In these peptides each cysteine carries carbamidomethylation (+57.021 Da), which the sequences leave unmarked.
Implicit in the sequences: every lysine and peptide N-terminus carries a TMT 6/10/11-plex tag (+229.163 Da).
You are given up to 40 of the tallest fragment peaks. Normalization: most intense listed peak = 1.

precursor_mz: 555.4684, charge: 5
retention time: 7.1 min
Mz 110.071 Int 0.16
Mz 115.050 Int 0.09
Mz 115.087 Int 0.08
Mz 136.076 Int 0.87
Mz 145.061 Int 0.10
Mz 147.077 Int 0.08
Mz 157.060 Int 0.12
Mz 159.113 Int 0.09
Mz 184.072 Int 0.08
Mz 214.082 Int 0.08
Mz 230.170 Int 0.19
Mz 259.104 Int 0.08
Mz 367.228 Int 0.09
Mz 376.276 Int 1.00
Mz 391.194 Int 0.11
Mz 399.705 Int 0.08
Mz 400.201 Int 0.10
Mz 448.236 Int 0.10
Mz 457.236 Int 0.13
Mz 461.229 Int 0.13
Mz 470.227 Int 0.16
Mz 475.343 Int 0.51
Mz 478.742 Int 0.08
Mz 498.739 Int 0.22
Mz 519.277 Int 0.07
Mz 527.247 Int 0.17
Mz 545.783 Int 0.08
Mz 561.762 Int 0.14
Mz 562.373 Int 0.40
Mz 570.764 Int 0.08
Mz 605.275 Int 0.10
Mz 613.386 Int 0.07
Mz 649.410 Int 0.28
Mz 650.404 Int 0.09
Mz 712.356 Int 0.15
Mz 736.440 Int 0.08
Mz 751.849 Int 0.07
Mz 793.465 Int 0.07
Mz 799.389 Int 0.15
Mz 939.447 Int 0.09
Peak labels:
376.276: y1
475.343: y2
562.373: y3
649.410: y4
736.440: y5
793.465: y6
367.228: b1
712.356: b6
799.389: b7
400.201: b7++
478.742: b8++
751.849: b16++
545.783: y11-H2O++
391.194: b7-H2O++
939.447: b8-NH3
470.227: b8-NH3++
498.739: b9-NH3++
527.247: b10-NH3++
570.764: b11-NH3++
115.050: GG internal
145.061: SG internal
259.104: SGGG internal
110.071: imm(H)
136.076: imm(Y)
230.170: tag ion
Peptide matches:
- HSSGGGSR(+0.98)GGSSSGGGYGSGGGGSSSVK [40%]

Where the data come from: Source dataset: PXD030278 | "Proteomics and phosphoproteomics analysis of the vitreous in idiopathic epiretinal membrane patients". Organism(s): Homo sapiens. Recorded for this sample: material: vitreous humor. The protein sample was treated with trypsin for digestion. Peptides were fragmented with HCD and the spectra were recorded on Orbitrap Exploris 480.